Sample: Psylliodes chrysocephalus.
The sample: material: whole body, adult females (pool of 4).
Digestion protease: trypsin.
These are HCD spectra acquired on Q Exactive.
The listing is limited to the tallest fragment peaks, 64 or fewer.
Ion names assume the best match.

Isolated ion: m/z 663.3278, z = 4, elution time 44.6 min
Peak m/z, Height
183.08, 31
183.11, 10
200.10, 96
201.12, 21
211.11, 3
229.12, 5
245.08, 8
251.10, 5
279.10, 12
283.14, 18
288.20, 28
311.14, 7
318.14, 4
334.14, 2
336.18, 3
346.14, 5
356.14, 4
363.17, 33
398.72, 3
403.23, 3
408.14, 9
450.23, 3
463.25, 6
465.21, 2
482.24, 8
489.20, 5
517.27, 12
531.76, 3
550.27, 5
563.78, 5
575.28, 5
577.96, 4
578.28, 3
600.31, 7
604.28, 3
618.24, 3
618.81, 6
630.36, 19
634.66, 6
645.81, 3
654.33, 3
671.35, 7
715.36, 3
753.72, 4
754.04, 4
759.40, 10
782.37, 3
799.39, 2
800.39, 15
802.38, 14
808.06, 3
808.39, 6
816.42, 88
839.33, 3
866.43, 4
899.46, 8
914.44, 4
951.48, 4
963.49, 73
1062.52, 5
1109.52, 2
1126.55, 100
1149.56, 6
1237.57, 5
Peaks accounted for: 463.25 y5, 600.31 y6, 671.35 y7, 336.18 y7++, 800.39 y8, 899.46 y9, 450.23 y9++, 1062.52 y10, 531.76 y10++, 1149.56 y11, 575.28 y11++, 802.38 y15++, 866.43 y16++, 577.96 y16+++, 951.48 y18++, 634.66 y18+++, 715.36 y20+++, 753.72 y21+++, 808.06 y22+++, 229.12 b2, 654.33 y7-NH3, 782.37 y8-H2O, 211.11 b2-H2O, 489.20 b4-H2O, 618.24 b5-H2O, 201.12 a2, 808.39 y22+++ isotope
Assignment: EVYDEIGIKPEEVSYVEAHGTGTK
Certainty: 99%
PTMs: none; Calculated mass: 2649.2810 Da; Precursor mass error: +0.4 ppm; Intensity explained: 20%; Cleavages seen: 13 of 23; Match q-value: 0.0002; Precursor neutral mass: 2649.282 Da; Order not shown by the fragments: E1-V2, E5-I6, G7-I8, P10-V13, G20-K24